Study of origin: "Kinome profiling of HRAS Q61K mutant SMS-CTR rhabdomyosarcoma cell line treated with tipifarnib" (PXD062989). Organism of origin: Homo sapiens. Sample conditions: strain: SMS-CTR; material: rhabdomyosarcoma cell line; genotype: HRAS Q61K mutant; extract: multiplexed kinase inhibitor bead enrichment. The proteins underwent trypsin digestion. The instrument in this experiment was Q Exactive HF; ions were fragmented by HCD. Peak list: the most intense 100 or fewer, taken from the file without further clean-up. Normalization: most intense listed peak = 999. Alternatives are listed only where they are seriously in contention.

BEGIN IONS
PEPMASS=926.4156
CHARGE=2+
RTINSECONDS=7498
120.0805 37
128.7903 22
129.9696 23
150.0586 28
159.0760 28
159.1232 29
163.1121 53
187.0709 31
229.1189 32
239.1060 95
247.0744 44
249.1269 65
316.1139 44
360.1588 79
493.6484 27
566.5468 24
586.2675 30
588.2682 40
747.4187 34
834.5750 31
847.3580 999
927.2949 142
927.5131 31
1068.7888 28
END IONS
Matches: {"MDLIDLEDETIDAEVM": "90%"}
Modifications: none | Elemental formula: C77H126N16O32S2 | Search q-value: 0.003 | Measured neutral mass: 1850.817 Da | Residues whose order the peaks leave open: M1-D2, I4-D5, L6-E14
Marked peaks: 150.06: y1, 247.07: b2, 249.13: y2, 360.16: b3, 588.27: b5